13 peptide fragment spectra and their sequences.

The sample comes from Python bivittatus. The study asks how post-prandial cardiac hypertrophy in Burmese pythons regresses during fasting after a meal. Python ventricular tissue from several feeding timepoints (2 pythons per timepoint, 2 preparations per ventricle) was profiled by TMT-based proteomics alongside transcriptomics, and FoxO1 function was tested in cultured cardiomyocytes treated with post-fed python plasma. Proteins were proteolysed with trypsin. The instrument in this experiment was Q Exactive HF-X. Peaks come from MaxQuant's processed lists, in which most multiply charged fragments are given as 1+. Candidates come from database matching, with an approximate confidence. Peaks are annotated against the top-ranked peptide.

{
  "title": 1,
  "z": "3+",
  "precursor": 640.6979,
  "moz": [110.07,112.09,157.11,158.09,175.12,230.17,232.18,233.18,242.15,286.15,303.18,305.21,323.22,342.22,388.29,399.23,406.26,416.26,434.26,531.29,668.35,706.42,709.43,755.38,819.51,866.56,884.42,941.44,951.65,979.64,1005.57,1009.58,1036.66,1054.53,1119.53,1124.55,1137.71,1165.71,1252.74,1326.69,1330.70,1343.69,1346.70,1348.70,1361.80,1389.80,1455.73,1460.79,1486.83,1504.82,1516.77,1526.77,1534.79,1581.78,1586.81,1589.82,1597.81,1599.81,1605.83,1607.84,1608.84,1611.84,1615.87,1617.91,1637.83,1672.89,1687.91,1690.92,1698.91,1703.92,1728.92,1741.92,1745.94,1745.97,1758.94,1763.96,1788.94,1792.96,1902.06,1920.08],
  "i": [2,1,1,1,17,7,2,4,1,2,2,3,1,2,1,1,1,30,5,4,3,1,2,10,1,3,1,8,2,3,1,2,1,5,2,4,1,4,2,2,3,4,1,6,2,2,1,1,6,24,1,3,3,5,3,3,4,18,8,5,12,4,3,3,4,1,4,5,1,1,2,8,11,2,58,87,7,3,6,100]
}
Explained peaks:
175.12  y1 +R
303.18  y2 +Q
416.26  y3 +L
531.29  y4 +D
668.35  y5 +H
755.38  y6 +S
884.42  y7 +E
941.44  y8 +G
1054.53  y9 +L
1486.83  y10 +K(tmtpro)
434.26  b1 +(tmtpro)-E
866.56  b2 +K(tmtpro)
979.64  b3 +L
1036.66  b4 +G
1165.71  b5 +E
1252.74  b6 +S
1389.80  b7 +H
1504.82  b8 +D
1617.91  b9 +L
1745.97  b10 +Q
157.11  y1-H2O
158.09  y1-NH3
286.15  y2-NH3
399.23  y3-NH3
406.26  a1
951.65  a3
1137.71  a5
1361.80  a7
1920.08  p
110.07  H immonium
112.09  R-NH3 immonium
305.21  intact tag
Sequences that fit:
  (tmtpro)-EK(tmtpro)LGESHDLQR (very high)
Mods: a TMTpro tag on the N-terminus and a TMTpro tag on K2; Explained intensity: 44%; Bond coverage: 10 of 10; Protein's organism: Python bivittatus

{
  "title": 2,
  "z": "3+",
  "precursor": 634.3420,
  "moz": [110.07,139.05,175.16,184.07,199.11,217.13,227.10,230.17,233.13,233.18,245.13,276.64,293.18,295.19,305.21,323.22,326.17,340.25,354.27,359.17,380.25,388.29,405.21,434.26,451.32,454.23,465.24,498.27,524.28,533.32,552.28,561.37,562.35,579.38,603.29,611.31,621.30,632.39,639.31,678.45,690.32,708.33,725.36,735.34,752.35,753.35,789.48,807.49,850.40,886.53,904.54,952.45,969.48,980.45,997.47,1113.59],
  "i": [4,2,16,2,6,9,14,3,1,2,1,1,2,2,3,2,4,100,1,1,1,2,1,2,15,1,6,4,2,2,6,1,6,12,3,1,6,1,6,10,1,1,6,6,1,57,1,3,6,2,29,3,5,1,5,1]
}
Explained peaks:
451.32  y1 +K(tmtpro)
579.38  y2 +Q
678.45  y3 +V
807.49  y4 +E
904.54  y5 +P
465.24  b1 +(tmtpro)-C(cam)
552.28  b2 +S
639.31  b3 +S
753.35  b4 +N
850.40  b5 +P
997.47  b6 +F
561.37  y2-H2O
562.35  y2-NH3
789.48  y4-H2O
886.53  y5-H2O
621.30  b3-H2O
735.34  b4-H2O
980.45  b6-NH3
524.28  a2
611.31  a3
725.36  a4
969.48  a6
199.11  PE-CO internal
217.13  PF-CO internal
227.10  PE internal
245.13  PF internal
326.17  PEV internal
359.17  NPF internal
454.23  PEVQ internal
305.21  intact tag
Sequences that fit:
  (tmtpro)-C(cam)SSNPFPEVQK(tmtpro) (very high)
Mods: a TMTpro tag on the N-terminus, carbamidomethylation on C1 and a TMTpro tag on K11; Explained intensity: 59%; Bond coverage: 10 of 10; Protein's organism: Python bivittatus

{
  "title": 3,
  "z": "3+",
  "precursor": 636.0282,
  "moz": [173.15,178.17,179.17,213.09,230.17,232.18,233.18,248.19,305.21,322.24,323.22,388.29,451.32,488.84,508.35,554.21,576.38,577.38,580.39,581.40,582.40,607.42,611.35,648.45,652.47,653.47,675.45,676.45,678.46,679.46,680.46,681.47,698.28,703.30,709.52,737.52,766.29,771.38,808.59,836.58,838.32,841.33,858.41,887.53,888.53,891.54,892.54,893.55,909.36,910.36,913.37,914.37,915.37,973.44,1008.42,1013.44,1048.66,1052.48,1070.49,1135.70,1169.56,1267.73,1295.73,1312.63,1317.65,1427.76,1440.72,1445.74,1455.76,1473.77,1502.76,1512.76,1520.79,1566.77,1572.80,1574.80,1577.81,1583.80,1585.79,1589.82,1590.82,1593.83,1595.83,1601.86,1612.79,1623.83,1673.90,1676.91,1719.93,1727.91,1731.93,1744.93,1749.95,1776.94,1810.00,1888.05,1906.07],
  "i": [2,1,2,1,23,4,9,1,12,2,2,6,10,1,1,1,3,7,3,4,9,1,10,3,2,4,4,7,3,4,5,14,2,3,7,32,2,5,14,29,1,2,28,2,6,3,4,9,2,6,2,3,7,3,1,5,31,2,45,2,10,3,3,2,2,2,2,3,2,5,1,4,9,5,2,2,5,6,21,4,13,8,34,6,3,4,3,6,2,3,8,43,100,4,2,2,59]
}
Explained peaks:
451.32  y1 +K(tmtpro)
611.35  y2 +C(cam)
771.38  y3 +C(cam)
858.41  y4 +S
973.44  y5 +D
1070.49  y6 +P
1169.56  y7 +V
737.52  b1 +(tmtpro)-K(tmtpro)
836.58  b2 +V
1048.66  b4 +PD
1135.70  b5 +S
1295.73  b6 +C(cam)
1455.76  b7 +C(cam)
1052.48  y6-H2O
709.52  a1
808.59  a2
1267.73  a6
1427.76  a7
1906.07  p
305.21  intact tag
Sequences that fit:
  (tmtpro)-K(tmtpro)VPDSC(cam)C(cam)K(tmtpro) (very high)
Mods: a TMTpro tag on the N-terminus, a TMTpro tag on K1, carbamidomethylation on C6, carbamidomethylation on C7 and a TMTpro tag on K8; Explained intensity: 38%; Bond coverage: 7 of 7; Protein's organism: Python bivittatus

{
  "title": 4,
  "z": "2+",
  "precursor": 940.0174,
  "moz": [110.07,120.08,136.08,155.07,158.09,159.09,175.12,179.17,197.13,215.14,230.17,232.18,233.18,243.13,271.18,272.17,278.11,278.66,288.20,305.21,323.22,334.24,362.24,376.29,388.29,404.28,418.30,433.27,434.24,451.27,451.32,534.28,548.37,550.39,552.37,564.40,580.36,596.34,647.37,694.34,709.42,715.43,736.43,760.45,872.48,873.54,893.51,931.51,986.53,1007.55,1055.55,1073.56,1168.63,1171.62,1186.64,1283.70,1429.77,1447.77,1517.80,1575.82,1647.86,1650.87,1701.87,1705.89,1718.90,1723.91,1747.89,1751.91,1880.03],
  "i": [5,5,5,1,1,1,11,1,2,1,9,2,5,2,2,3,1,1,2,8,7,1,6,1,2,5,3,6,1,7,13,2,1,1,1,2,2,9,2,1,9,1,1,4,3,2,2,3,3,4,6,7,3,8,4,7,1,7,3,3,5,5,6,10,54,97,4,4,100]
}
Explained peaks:
175.12  y1 +R
288.20  y2 +I
451.27  y3 +Y
893.51  y7
1007.55  y8 +N
1283.70  y10 +IY
1517.80  y12 +AY
362.24  b1 +(tmtpro)-G
433.27  b2 +A
596.34  b3 +Y
709.42  b4 +I
872.48  b5 +Y
986.53  b6 +N
1073.56  b7 +S
1186.64  b8 +L
158.09  y1-NH3
271.18  y2-NH3
434.24  y3-NH3
1055.55  b7-H2O
1168.63  b8-H2O
334.24  a1
931.51  p-NH3^2+
136.08  Y immonium
305.21  intact tag
Sequences that fit:
  (tmtpro)-GAYIYNSLIEYIR (very high)
Mods: a TMTpro tag on the N-terminus; Explained intensity: 22%; Bond coverage: 11 of 12; Protein's organism: Python bivittatus

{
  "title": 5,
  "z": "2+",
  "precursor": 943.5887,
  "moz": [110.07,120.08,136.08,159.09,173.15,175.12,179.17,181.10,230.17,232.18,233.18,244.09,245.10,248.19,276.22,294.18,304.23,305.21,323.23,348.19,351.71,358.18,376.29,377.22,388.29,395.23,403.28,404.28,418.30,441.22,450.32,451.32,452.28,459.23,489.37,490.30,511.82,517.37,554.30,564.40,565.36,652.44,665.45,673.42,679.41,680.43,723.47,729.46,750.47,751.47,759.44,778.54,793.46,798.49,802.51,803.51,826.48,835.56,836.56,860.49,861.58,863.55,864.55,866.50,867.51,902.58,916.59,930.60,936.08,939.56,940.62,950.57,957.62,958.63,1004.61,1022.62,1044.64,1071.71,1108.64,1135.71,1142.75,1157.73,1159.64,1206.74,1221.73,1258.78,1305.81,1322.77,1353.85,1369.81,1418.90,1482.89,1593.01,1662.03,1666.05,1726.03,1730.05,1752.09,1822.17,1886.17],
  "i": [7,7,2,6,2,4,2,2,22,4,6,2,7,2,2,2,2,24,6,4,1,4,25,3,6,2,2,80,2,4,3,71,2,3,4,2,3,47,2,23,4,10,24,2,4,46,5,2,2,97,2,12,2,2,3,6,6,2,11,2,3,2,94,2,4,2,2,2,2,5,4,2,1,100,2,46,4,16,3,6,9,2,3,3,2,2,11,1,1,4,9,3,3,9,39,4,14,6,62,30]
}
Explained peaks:
451.32  y1 +K(tmtpro)
564.40  y2 +I
665.45  y3 +T
778.54  y4 +L
1022.62  y6 +PM(ox)
511.82  y6^2+
1135.71  y7 +L
1206.74  y8 +A
1369.81  y9 +Y
1482.89  y10 +I
404.28  b1 +(tmtpro)-V
517.37  b2 +I
680.43  b3 +Y
751.47  b4 +A
864.55  b5 +L
1108.64  b7 +PM(ox)
1221.73  b8 +L
1322.77  b9 +T
861.58  y5-CH4SO
958.63  y6-CH4SO
1004.61  y6-H2O
1071.71  y7-CH4SO
1142.75  y8-CH4SO
1305.81  y9-CH4SO
1418.90  y10-CH4SO
1044.64  b7-CH4SO
1157.73  b8-CH4SO
1258.78  b9-CH4SO
376.29  a1
489.37  a2
652.44  a3
723.47  a4
836.56  a5
1886.17  p
245.10  PM(ox) internal
348.19  IYA internal
358.18  LPM(ox) internal
459.23  PM(ox)LT internal
136.08  Y immonium
305.21  intact tag
Sequences that fit:
  (tmtpro)-VIYALPM(ox)LTIK(tmtpro) (very high)
Mods: a TMTpro tag on the N-terminus, oxidation on M7 and a TMTpro tag on K11; Explained intensity: 73%; Bond coverage: 9 of 10; Protein's organism: Python bivittatus

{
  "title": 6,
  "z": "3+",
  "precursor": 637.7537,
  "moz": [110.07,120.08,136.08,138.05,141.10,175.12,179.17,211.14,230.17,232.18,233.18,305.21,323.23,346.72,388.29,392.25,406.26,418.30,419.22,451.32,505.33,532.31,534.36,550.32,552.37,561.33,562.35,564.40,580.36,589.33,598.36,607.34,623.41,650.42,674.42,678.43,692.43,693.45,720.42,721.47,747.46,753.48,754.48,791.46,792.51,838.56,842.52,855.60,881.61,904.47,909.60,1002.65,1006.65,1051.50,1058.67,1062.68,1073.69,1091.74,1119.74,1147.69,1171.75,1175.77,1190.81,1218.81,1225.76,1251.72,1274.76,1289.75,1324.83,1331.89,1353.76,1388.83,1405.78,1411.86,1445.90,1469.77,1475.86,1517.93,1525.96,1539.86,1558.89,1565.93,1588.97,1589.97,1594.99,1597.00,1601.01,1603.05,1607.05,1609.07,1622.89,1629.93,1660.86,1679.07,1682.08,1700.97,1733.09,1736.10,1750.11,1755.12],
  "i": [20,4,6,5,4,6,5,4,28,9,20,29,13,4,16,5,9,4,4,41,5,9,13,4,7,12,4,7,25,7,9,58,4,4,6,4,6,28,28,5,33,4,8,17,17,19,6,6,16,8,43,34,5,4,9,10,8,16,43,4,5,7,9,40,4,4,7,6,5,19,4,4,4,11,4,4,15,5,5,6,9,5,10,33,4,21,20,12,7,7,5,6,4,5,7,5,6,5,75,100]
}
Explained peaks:
580.36  y2 +K(tmtpro)E
693.45  y3 +L
792.51  y4 +V
1002.65  y6 +PL
1073.69  y7 +A
406.26  b1 +(tmtpro)-T
838.56  b2 +K(tmtpro)
909.60  b3 +A
1006.65  b4 +P
1119.74  b5 +L
1218.81  b6 +V
1331.89  b7 +L
562.35  y2-H2O
881.61  a3
1091.74  a5
1190.81  a6
855.60  PLVLK(tmtpro) internal
305.21  intact tag
Sequences that fit:
  (tmtpro)-TK(tmtpro)APLVLK(tmtpro)E (very high)
Mods: a TMTpro tag on the N-terminus, a TMTpro tag on K2 and a TMTpro tag on K8; Explained intensity: 28%; Bond coverage: 7 of 8; Protein's organism: Python bivittatus

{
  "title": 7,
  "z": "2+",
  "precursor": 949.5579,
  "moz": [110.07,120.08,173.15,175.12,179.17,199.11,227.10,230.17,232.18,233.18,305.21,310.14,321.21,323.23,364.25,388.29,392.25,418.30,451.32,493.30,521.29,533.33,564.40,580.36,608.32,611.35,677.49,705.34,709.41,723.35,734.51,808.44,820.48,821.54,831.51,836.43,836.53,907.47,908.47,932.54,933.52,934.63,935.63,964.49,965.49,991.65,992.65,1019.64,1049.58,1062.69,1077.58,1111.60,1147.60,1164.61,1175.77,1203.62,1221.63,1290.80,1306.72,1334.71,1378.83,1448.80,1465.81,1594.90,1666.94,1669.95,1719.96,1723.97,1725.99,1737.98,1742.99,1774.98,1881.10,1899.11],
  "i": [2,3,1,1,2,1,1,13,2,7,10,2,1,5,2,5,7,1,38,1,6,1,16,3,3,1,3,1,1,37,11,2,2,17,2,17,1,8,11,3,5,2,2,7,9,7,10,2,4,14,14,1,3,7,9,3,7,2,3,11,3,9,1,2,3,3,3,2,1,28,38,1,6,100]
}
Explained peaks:
451.32  y1 +K(tmtpro)
564.40  y2 +L
677.49  y3 +L
734.51  y4 +G
821.54  y5 +S
934.63  y6 +L
991.65  y7 +G
1062.69  y8 +A
1175.77  y9 +I
1290.80  y10 +D
392.25  b1 +(tmtpro)-S
521.29  b2 +E
608.32  b3 +S
723.35  b4 +D
836.43  b5 +I
907.47  b6 +A
964.49  b7 +G
1077.58  b8 +L
1164.61  b9 +S
1221.63  b10 +G
1334.71  b11 +L
705.34  b4-H2O
1203.62  b10-H2O
364.25  a1
493.30  a2
808.44  a5
1049.58  a8
1306.72  a11
305.21  intact tag
Sequences that fit:
  (tmtpro)-SESDIAGLSGLLK(tmtpro) (very high)
Mods: a TMTpro tag on the N-terminus and a TMTpro tag on K13; Explained intensity: 47%; Bond coverage: 12 of 12; Protein's organism: Python bivittatus

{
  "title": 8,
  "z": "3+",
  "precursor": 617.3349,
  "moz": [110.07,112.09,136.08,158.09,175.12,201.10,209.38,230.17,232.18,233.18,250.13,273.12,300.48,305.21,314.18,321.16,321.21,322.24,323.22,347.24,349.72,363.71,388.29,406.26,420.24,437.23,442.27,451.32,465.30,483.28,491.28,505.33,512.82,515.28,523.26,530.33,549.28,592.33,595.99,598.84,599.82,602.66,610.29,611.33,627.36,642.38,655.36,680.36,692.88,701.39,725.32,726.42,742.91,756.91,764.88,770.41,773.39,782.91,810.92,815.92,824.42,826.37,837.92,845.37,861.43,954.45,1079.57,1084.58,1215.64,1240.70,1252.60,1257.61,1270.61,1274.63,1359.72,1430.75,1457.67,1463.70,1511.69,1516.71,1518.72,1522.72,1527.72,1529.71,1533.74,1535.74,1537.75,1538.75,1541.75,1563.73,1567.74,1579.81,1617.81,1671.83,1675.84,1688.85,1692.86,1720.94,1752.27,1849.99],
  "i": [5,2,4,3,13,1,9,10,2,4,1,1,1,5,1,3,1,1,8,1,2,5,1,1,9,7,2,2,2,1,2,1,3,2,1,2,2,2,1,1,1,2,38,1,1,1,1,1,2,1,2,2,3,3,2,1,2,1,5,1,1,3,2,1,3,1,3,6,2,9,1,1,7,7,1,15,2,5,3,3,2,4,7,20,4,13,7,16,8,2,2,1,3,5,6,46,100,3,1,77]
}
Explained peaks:
175.12  y1 +R
523.26  y4 +GQY
610.29  y5 +S
725.32  y6 +D
826.37  y7 +T
1359.72  y9 +TK(tmtpro)
680.36  y9^2+
1430.75  y10 +A
420.24  b1 +(tmtpro)-D
491.28  b2 +A
592.33  b3 +T
512.82  b4^2+ +K(tmtpro)
1240.70  b6 +TD
692.88  b8^2+ +SG
756.91  b9^2+ +Q
158.09  y1-NH3
321.16  y2-NH3
655.36  b7-H2O^2+
611.33  p-H2O^3+
1849.99  p
112.09  R-NH3 immonium
136.08  Y immonium
305.21  intact tag
Sequences that fit:
  (tmtpro)-DATK(tmtpro)TDSGQYR (very high)
Mods: a TMTpro tag on the N-terminus and a TMTpro tag on K4; Explained intensity: 33%; Bond coverage: 10 of 10; Protein's organism: Python bivittatus

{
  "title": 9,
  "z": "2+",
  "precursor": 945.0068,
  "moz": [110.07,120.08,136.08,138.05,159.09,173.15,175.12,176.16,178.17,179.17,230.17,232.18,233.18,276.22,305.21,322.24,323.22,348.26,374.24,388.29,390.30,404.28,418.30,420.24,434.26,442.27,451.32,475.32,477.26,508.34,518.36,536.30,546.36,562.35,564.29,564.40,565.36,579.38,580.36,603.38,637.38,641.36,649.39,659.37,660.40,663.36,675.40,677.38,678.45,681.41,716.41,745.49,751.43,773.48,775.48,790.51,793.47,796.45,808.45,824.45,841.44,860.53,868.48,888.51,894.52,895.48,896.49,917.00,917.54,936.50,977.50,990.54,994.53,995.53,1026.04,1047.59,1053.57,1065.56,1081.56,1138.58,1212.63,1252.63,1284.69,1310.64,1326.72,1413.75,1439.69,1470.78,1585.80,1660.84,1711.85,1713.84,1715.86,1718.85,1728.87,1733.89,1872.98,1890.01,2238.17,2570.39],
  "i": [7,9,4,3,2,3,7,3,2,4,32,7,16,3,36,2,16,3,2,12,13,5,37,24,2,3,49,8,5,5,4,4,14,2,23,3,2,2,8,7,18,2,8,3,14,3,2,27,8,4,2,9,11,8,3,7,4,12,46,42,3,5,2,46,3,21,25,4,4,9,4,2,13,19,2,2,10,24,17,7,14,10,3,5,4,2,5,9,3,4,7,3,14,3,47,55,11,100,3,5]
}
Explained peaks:
451.32  y1 +K(tmtpro)
580.36  y2 +E
637.38  y3 +G
751.43  y4 +N
808.45  y5 +G
994.53  y6 +W
1065.56  y7 +A
1212.63  y8 +F
663.36  y9^2+ +L
420.24  b1 +(tmtpro)-D
477.26  b2 +G
564.29  b3 +S
677.38  b4 +L
824.45  b5 +F
895.48  b6 +A
1081.56  b7 +W
1138.58  b8 +G
1252.63  b9 +N
562.35  y2-H2O
977.50  y6-NH3
659.37  b4-H2O
536.30  a3
649.39  a4
796.45  a5
1053.57  a7
120.08  F immonium
159.09  W immonium
305.21  intact tag
Sequences that fit:
  (tmtpro)-DGSLFAWGNGEK(tmtpro) (very high)
Mods: a TMTpro tag on the N-terminus and a TMTpro tag on K12; Explained intensity: 39%; Bond coverage: 11 of 11; Protein's organism: Python bivittatus

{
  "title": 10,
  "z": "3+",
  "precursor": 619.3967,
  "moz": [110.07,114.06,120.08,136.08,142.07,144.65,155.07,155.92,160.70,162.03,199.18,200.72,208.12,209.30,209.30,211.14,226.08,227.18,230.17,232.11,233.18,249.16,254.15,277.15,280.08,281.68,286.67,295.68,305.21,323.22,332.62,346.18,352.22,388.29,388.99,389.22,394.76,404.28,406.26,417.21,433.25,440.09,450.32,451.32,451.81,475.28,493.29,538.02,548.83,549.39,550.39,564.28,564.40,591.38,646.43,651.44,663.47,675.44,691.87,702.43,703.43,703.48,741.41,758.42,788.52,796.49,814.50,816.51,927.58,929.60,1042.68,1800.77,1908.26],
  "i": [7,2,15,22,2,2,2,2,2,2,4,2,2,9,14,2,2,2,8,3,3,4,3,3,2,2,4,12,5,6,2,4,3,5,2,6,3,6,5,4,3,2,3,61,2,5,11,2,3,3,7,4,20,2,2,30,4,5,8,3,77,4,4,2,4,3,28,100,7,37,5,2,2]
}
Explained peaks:
451.32  y1 +K(tmtpro)
564.40  y2 +I
651.44  y3 +S
814.50  y4 +Y
927.58  y5 +L
406.26  b1 +(tmtpro)-T
493.29  b2 +S
703.43  b4 +PI
816.51  b5 +L
929.60  b6 +L
1042.68  b7 +L
796.49  y4-H2O
475.28  b2-H2O
675.44  a4
788.52  a5
199.18  IL-CO internal
211.14  PI internal
227.18  IL internal
249.16  LY-CO internal
277.15  LY internal
136.08  Y immonium
305.21  intact tag
Sequences that fit:
  (tmtpro)-TSPILLLYSIK(tmtpro) (very high)
Mods: a TMTpro tag on the N-terminus and a TMTpro tag on K11; Explained intensity: 68%; Bond coverage: 9 of 10; Protein's organism: Python bivittatus

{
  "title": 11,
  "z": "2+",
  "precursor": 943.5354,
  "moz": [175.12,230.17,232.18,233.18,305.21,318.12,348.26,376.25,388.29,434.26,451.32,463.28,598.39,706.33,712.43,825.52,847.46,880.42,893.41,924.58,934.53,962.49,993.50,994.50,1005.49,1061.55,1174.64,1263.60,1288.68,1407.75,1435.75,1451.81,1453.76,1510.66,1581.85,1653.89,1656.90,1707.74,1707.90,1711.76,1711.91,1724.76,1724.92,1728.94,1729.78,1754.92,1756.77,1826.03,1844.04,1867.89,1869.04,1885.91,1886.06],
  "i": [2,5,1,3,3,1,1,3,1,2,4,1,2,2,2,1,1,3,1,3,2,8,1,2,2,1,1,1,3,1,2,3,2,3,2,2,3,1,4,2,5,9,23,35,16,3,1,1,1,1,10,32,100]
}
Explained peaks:
451.32  y1 +K(tmtpro)
598.39  y2 +F
712.43  y3 +N
825.52  y4 +L
924.58  y5 +V
434.26  b1 +(tmtpro)-E
847.46  b5
962.49  b6 +D
1061.55  b7 +V
1174.64  b8 +L
1288.68  b9 +N
1435.75  b10 +F
1407.75  a10
934.53  p-H2O^2+
1886.06  p
305.21  intact tag
Sequences that fit:
  (tmtpro)-EAGREDVLNFK(tmtpro) (high)
Mods: a TMTpro tag on the N-terminus and a TMTpro tag on K11; Explained intensity: 42%; Bond coverage: 7 of 10; Protein's organism: Python bivittatus

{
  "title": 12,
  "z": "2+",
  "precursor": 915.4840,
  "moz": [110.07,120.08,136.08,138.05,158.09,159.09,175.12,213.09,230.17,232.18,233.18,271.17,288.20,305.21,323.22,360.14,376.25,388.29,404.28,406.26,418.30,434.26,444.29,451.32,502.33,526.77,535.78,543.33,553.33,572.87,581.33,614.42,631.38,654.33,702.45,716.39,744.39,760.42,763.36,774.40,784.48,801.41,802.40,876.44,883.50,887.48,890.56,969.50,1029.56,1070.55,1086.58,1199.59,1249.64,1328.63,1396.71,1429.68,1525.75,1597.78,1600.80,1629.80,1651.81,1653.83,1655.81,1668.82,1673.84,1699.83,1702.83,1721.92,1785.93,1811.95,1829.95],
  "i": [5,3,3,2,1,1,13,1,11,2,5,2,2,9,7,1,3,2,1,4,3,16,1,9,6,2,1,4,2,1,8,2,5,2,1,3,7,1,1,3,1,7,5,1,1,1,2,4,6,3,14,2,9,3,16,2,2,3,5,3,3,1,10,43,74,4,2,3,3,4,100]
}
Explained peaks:
175.12  y1 +R
288.20  y2 +L
502.33  y4 +TI
631.38  y5 +E
760.42  y6 +E
1029.56  y9 +PAT
1086.58  y10 +G
1249.64  y11 +Y
1396.71  y12 +F
434.26  b1 +(tmtpro)-E
581.33  b2 +F
744.39  b3 +Y
801.41  b4 +G
969.50  b6 +PA
1070.55  b7 +T
1199.59  b8 +E
1328.63  b9 +E
1429.68  b10 +T
158.09  y1-NH3
271.17  y2-NH3
406.26  a1
553.33  a2
716.39  a3
1829.95  p
360.14  TEE internal
120.08  F immonium
136.08  Y immonium
305.21  intact tag
Sequences that fit:
  (tmtpro)-EFYGPATEETILR (very high)
Mods: a TMTpro tag on the N-terminus; Explained intensity: 51%; Bond coverage: 11 of 12; Protein's organism: Python bivittatus

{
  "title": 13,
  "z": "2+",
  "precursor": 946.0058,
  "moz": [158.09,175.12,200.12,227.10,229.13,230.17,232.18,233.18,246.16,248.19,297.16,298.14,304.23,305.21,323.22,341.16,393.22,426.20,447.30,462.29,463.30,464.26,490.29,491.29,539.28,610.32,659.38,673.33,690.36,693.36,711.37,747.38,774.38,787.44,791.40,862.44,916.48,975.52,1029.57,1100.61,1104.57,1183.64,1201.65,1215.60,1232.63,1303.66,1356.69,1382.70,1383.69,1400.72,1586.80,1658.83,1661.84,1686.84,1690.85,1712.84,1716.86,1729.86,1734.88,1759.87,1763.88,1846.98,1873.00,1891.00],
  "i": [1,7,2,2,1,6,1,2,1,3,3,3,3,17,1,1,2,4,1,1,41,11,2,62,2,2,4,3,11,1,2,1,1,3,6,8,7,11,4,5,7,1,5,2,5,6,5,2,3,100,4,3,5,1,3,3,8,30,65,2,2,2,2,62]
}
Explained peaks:
175.12  y1 +R
246.16  y2 +A
393.22  y3 +F
464.26  y4 +A
690.36  y6 +PE
791.40  y7 +T
862.44  y8 +A
975.52  y9 +L
1104.57  y10 +E
1232.63  y11 +Q
1303.66  y12 +A
1400.72  y13 +P
491.29  b1 +(tmtpro)-W
659.38  b3 +PA
787.44  b4 +Q
916.48  b5 +E
1029.57  b6 +L
1100.61  b7 +A
1201.65  b8 +T
158.09  y1-NH3
229.13  y2-NH3
673.33  y6-NH3
774.38  y7-NH3
1215.60  y11-NH3
1382.70  y13-H2O
1383.69  y13-NH3
1183.64  b8-H2O
463.30  a1
1891.00  p
227.10  PE internal
297.16  PAQ internal
298.14  PEA internal
426.20  PAQE internal
539.28  PAQEL internal
610.32  PAQELA internal
305.21  intact tag
Sequences that fit:
  (tmtpro)-WPAQELATPEAFAR (very high)
Mods: a TMTpro tag on the N-terminus; Explained intensity: 72%; Bond coverage: 12 of 13; Protein's organism: Python bivittatus